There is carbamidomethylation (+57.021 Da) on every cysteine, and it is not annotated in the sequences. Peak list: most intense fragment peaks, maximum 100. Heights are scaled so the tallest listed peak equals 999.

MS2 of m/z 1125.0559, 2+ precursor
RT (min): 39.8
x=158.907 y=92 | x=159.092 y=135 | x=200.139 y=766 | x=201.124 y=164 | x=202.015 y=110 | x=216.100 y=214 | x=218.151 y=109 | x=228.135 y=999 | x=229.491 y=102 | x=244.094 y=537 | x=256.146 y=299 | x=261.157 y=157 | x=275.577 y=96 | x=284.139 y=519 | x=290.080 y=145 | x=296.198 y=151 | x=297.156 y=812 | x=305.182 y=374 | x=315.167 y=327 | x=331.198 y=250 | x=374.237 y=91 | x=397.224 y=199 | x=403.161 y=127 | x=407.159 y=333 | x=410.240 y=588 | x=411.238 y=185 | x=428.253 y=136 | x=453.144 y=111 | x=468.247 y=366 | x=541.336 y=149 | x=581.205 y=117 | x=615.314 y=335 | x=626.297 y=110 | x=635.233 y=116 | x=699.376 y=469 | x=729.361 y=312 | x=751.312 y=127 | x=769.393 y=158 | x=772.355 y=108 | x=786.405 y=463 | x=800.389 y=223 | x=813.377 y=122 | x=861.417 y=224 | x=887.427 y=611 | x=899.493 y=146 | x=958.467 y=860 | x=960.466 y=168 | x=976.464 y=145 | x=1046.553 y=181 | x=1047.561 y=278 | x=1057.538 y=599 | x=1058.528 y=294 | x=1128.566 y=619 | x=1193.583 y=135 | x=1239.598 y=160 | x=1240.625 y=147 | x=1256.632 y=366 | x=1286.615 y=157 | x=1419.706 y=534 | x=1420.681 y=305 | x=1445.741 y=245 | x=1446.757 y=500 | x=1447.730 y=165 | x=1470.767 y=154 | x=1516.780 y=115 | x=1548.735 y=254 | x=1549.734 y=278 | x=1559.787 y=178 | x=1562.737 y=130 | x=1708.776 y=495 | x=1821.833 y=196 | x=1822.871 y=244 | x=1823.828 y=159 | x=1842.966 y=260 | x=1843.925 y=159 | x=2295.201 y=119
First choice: NLSLLCEYQAVASANFYSAK
Confidence in the match: very strong, 99%
Mods: only the fixed ones | Molecular formula: C100H153N25O32S | Monoisotopic mass: 2248.0834 Da | Precursor mass error: +6.1 ppm | Share of listed intensity explained: 53% | Bonds covered: 17 of 19 | Measured neutral mass: 2248.097 Da
Peak assignments: 200.139: a2, 201.124: y2-NH3, 218.151: y2, 228.135: b2, 290.080: CE internal, 297.156: b3-H2O, 305.182: y3, 315.167: b3, 410.240: b4-H2O, 428.253: b4, 453.144: CEY internal, 468.247: y4, 541.336: b5, 581.205: CEYQ internal, 615.314: y5, 729.361: y6, 800.389: y7, 813.377: b7-NH3, 887.427: y8, 958.467: y9, 1057.538: y10, 1128.566: y11, 1239.598: y12-NH3, 1256.632: y12, 1419.706: y13, 1548.735: y14, 1549.734: y14 M+1, 1708.776: y15, 1821.833: y16

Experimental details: The protease here was trypsin. The method of fragmentation was HCD.